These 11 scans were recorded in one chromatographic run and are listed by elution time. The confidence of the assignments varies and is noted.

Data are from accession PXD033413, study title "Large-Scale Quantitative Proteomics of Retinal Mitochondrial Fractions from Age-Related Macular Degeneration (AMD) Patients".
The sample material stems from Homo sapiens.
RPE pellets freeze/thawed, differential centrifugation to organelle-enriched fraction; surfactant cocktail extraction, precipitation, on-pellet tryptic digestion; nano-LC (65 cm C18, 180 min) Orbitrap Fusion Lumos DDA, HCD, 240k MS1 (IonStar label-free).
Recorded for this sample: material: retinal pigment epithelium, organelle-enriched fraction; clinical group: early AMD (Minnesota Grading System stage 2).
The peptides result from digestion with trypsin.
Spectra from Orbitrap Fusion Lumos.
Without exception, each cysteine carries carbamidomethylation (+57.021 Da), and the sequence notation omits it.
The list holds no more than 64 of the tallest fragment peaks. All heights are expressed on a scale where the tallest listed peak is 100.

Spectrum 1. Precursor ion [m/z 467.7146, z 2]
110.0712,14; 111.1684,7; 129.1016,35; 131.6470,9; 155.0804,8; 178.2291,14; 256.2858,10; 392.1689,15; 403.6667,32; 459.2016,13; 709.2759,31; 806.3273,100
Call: KPGMEGCR, 90%
PTMs: only the fixed ones | Protein: Integrin beta-8 (ITGB8, P26012) | Protein's organism: Homo sapiens
Assignments:
110.0712,14 "?"; 111.1684,7 "?"; 129.1016,35 "?"; 131.6470,9 "?"; 155.0804,8 "PG internal"; 178.2291,14 "?"; 256.2858,10 "?"; 392.1689,15 "y3"; 403.6667,32 "y7^2"; 459.2016,13 "precursor-17^2"; 709.2759,31 "y6"; 806.3273,100 "y7"

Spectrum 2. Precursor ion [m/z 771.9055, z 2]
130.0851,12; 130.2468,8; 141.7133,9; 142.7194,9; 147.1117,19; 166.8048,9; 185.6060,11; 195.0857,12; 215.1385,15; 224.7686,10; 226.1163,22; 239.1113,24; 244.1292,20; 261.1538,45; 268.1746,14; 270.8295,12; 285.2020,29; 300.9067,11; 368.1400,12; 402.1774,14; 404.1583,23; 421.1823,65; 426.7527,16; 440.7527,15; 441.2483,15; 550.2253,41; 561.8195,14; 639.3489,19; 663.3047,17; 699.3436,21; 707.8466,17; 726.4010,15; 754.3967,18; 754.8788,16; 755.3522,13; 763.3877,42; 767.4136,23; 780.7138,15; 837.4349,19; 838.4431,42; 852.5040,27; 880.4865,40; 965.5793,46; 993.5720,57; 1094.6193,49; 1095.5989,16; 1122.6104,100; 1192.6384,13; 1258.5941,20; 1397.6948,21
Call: RKPQEQLLECNK, 99%
PTMs: only the fixed ones | Protein: Solute carrier family 2, facilitated glucose transporter member 12 (SLC2A12, Q8TD20) | Protein's organism: Homo sapiens
Assignments:
130.0851,12 "y1-17"; 130.2468,8 "?"; 141.7133,9 "?"; 142.7194,9 "?"; 147.1117,19 "y1"; 166.8048,9 "?"; 185.6060,11 "?"; 195.0857,12 "?"; 215.1385,15 "?"; 224.7686,10 "?"; 226.1163,22 "PQ internal"; 239.1113,24 "?"; 244.1292,20 "y2-17"; 261.1538,45 "y2"; 268.1746,14 "b2-17"; 270.8295,12 "?"; 285.2020,29 "b2"; 300.9067,11 "?"; 368.1400,12 "?"; 402.1774,14 "?"; 404.1583,23 "y3-17"; 421.1823,65 "y3"; 426.7527,16 "?"; 440.7527,15 "b7^2"; 441.2483,15 "?"; 550.2253,41 "y4"; 561.8195,14 "b9^2"; 639.3489,19 "b5"; 663.3047,17 "y5"; 699.3436,21 "?"; 707.8466,17 "?"; 726.4010,15 "?"; 754.3967,18 "?"; 754.8788,16 "?"; 755.3522,13 "?"; 763.3877,42 "precursor-17^2"; 767.4136,23 "b6"; 780.7138,15 "?"; 837.4349,19 "?"; 838.4431,42 "?"; 852.5040,27 "?"; 880.4865,40 "b7"; 965.5793,46 "a8"; 993.5720,57 "b8"; 1094.6193,49 "a9"; 1095.5989,16 "?"; 1122.6104,100 "b9"; 1192.6384,13 "?"; 1258.5941,20 "y10"; 1397.6948,21 "?"

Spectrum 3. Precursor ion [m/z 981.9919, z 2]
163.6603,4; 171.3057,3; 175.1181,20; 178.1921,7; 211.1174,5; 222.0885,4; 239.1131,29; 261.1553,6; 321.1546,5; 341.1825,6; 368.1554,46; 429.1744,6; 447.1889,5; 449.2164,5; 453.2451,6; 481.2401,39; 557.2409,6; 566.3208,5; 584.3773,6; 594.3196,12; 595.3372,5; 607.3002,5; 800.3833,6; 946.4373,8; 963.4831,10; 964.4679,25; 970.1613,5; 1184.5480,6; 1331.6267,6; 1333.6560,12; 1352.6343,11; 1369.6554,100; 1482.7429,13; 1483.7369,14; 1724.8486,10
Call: THEIIPINVNNNYEHR, 90%
PTMs: none | Protein: Protein sprouty homolog 1 (SPRY1, O43609) | Protein's organism: Homo sapiens
Assignments:
163.6603,4 "?"; 171.3057,3 "?"; 175.1181,20 "y1"; 178.1921,7 "?"; 211.1174,5 "a2"; 222.0885,4 "?"; 239.1131,29 "b2"; 261.1553,6 "?"; 321.1546,5 "?"; 341.1825,6 "?"; 368.1554,46 "b3"; 429.1744,6 "?"; 447.1889,5 "?"; 449.2164,5 "?"; 453.2451,6 "a4"; 481.2401,39 "b4"; 557.2409,6 "?"; 566.3208,5 "?"; 584.3773,6 "?"; 594.3196,12 "b5"; 595.3372,5 "?"; 607.3002,5 "?"; 800.3833,6 "?"; 946.4373,8 "?"; 963.4831,10 "?"; 964.4679,25 "?"; 970.1613,5 "?"; 1184.5480,6 "?"; 1331.6267,6 "?"; 1333.6560,12 "?"; 1352.6343,11 "y11-17"; 1369.6554,100 "y11"; 1482.7429,13 "y12"; 1483.7369,14 "y12 iso1"; 1724.8486,10 "y14"

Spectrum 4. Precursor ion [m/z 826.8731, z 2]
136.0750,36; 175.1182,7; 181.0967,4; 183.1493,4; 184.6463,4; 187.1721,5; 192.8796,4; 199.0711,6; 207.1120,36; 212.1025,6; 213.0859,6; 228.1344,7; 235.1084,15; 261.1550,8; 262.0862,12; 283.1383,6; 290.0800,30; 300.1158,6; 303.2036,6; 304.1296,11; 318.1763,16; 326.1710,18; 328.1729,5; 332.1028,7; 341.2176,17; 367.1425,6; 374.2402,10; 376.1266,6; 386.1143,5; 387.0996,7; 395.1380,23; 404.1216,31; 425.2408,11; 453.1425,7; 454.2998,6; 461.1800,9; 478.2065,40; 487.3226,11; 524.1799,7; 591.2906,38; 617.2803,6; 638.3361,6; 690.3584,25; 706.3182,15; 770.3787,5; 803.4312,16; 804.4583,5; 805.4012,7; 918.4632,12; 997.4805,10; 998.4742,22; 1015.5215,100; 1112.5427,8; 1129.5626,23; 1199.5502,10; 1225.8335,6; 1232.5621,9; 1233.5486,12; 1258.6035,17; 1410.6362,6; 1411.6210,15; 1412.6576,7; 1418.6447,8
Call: not identified

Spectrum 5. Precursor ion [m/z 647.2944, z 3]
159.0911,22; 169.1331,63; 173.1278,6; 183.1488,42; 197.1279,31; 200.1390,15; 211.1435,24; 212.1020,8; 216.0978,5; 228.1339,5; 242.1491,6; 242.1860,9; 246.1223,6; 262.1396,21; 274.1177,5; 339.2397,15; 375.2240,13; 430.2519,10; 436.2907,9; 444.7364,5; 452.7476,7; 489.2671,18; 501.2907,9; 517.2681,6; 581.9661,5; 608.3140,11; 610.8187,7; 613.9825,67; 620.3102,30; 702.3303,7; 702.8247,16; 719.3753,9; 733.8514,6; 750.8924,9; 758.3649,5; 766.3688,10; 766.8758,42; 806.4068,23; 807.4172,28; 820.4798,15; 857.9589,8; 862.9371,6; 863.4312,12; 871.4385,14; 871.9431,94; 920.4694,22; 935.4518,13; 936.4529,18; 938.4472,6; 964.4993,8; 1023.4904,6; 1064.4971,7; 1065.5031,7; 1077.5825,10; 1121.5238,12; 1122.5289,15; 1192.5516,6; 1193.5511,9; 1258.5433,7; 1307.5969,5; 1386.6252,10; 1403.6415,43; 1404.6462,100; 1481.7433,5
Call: not identified
Some peaks fit a peptide that may have been co-isolated: VPPIKPNAGEESVMNLDK/3 at m/z 646.67, with b2 197.1279, y2 262.1396, y3 375.2240, y4 489.2671, y5 620.3102, y6 719.3753, y7 806.4068, y8 935.4518, y9 1064.4971, y11 1192.5516, y13 1403.6415

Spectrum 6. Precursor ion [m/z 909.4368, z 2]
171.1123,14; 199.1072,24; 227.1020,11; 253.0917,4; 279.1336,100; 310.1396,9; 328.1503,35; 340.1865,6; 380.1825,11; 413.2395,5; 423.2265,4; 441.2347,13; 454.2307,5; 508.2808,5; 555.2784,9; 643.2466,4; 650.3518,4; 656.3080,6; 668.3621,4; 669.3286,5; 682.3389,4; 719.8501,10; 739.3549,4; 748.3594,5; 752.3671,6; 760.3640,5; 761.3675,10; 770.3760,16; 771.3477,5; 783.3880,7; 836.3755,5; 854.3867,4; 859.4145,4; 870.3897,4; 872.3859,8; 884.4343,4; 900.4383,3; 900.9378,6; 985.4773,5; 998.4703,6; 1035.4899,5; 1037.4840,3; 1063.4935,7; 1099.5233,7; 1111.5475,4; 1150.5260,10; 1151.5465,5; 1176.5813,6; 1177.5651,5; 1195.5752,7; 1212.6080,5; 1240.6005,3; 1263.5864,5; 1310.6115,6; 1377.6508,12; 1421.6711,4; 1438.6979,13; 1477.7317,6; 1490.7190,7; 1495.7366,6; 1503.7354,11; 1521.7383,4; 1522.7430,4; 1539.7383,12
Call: not identified

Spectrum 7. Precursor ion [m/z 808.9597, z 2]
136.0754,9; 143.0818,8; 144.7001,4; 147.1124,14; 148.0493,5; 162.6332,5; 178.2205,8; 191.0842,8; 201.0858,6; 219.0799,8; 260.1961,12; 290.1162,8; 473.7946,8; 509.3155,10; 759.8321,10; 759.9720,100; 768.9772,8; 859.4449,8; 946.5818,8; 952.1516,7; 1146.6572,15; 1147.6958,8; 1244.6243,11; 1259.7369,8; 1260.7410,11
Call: not identified

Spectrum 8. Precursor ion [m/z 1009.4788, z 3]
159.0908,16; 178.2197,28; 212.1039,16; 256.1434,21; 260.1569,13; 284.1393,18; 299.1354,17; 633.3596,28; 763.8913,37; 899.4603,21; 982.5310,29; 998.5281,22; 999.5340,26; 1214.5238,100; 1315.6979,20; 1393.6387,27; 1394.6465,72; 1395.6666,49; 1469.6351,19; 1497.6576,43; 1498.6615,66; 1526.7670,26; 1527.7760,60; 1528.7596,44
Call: no confident match

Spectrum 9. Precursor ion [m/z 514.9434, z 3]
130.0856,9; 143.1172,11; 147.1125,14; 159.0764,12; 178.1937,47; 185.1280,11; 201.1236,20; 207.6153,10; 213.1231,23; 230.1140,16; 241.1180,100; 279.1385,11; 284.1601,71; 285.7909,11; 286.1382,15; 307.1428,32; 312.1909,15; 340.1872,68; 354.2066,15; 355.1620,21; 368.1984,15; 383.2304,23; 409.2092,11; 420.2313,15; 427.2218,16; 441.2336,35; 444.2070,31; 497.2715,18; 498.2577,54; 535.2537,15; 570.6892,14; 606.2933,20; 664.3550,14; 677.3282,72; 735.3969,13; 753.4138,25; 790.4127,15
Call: no peptide assigned

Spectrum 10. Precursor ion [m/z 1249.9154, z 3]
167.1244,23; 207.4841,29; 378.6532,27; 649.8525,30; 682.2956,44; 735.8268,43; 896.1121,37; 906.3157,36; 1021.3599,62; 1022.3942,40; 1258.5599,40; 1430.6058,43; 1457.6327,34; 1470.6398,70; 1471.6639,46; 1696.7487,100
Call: LDCGASCAADPGAALPAVLLGAPEPDSGPGPTQGSWER, 60%
Assignments:
167.1244,23 "?"; 207.4841,29 "?"; 378.6532,27 "?"; 649.8525,30 "?"; 682.2956,44 "?"; 735.8268,43 "y14^2"; 896.1121,37 "?"; 906.3157,36 "?"; 1021.3599,62 "b10"; 1022.3942,40 "?"; 1258.5599,40 "y12"; 1430.6058,43 "b15"; 1457.6327,34 "?"; 1470.6398,70 "y14"; 1471.6639,46 "?"; 1696.7487,100 "y16"

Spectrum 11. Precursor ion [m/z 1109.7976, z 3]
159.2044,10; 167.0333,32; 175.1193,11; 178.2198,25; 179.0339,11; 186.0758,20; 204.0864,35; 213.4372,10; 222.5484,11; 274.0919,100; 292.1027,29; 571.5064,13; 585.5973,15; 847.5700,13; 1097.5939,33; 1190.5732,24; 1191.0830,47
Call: unassigned